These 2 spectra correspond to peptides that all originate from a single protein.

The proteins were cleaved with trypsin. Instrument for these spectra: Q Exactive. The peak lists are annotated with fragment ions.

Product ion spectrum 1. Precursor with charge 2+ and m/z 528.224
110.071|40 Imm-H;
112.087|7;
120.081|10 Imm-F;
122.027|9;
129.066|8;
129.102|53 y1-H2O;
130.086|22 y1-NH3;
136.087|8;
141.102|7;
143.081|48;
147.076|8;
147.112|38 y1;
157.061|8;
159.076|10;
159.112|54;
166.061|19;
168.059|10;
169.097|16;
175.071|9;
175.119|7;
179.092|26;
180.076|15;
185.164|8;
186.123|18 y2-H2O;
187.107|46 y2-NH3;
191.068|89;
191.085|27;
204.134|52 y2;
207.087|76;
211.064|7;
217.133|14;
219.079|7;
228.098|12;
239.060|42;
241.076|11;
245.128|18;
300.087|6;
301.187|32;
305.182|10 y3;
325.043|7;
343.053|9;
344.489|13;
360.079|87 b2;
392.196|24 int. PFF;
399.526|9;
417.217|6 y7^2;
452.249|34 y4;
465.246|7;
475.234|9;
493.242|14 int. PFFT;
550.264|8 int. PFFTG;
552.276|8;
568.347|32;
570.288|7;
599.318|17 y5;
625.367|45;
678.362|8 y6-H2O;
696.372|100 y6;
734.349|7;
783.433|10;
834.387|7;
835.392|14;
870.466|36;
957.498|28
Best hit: C(cys)HPFFTGK, probability 90%

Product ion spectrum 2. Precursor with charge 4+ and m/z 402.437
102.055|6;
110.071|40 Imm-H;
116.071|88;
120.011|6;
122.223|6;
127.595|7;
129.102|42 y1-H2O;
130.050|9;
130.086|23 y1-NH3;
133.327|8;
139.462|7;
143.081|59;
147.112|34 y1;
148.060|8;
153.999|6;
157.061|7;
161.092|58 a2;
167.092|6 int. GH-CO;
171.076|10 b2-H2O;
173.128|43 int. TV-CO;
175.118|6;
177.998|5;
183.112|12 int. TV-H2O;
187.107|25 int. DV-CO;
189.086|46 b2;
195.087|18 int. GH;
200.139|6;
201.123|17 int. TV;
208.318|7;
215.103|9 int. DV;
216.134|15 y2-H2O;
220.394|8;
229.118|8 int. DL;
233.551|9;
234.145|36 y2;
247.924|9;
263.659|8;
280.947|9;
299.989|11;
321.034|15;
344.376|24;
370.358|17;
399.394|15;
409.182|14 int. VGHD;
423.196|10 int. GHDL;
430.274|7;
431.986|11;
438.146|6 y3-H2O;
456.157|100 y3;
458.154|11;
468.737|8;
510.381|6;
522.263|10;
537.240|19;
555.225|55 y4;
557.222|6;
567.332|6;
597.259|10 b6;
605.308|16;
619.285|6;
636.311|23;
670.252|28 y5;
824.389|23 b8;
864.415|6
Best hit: STVGHDLNLDVC(cys)SK, probability 90%

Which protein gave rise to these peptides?
Large ribosomal subunit protein bL31 (rpmE, P0A7N0, Escherichia coli).

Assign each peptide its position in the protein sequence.
STVGHDLNLDVCSK (26-39), CHPFFTGK (40-47).

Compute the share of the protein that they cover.
Out of 70 residues, 22; that is 31%.